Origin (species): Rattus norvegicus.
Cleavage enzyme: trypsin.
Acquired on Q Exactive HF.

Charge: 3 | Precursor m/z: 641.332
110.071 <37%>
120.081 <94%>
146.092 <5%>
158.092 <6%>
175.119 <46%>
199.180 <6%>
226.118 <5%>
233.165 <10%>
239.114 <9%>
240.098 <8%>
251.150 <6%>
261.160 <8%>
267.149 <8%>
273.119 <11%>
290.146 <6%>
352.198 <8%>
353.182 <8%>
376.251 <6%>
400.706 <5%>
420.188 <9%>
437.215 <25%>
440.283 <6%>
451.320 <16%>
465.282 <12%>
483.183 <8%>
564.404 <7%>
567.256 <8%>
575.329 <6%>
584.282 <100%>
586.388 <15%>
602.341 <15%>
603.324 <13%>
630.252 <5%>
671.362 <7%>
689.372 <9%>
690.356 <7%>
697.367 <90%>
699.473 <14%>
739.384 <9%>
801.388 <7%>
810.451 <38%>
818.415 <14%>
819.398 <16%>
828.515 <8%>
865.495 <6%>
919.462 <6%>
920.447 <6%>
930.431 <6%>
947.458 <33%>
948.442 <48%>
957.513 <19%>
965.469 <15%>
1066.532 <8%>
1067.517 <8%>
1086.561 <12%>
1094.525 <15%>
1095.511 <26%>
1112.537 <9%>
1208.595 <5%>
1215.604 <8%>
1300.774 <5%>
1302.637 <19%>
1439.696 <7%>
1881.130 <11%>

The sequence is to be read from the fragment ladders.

The precursor m/z of 641.332 at charge 3+ translates to a neutral mass of 1920.974 Da.

In the y series, reading runs from the C-terminus and begins at water plus a proton (19.018):
y1 175.119: +156.101 = R
y2 290.146: +115.027 = D
y3 437.215: +147.069 = F
y4 584.282: +147.067 = F
y5 697.367: +113.085 = L/I
y6 810.451: +113.084 = L/I
y7 957.513: +147.062 = F
y8 1086.561: +129.048 = E
y9 1215.604: +129.043 = E
y10 1302.637: +87.033 = S
y11 1439.696: +137.059 = H
From the last y ion up to MH+: 482.29 = a stretch that the mass alone does not identify

Start at 1.007 (a proton) and follow the b series from the N-terminus:
b(n) 965.469: +964.462 = a stretch that the mass alone does not identify
b(n) 1112.537: +147.068 = F

These singly charged ions give only part of the sequence: <gap 482.29>HSEEFLLFFDR. Each L may be isoleucine.

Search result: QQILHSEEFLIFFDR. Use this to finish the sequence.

QQIL accounts for the 482.29 gap (calc. 482.285).
Its calculated mass is 1920.973 Da, and the precursor gives 1920.974.

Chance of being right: 99%
Peak annotations: 110.071 H immonium; 120.081 F immonium; 158.092 y1-17; 175.119 y1; 233.165 internal FL-28; 239.114 b2-18; 240.098 b2-17; 251.150 internal LH; 261.160 internal FL; 273.119 y2-17; 290.146 y2; 352.198 b3-18; 353.182 b3-17; 420.188 y3-17; 437.215 y3; 465.282 b4-18; 483.183 internal HSEE; 567.256 y4-17; 584.282 y4; 602.341 b5-18; 603.324 b5-17; 689.372 b6-18; 690.356 b6-17; 697.367 y5; 810.451 y6; 818.415 b7-18; 819.398 b7-17; 947.458 b8-18; 948.442 b8-17; 957.513 y7; 965.469 b8; 1086.561 y8; 1094.525 b9-18; 1095.511 b9-17; 1112.537 b9; 1208.595 b10-17; 1215.604 y9; 1302.637 y10; 1439.696 y11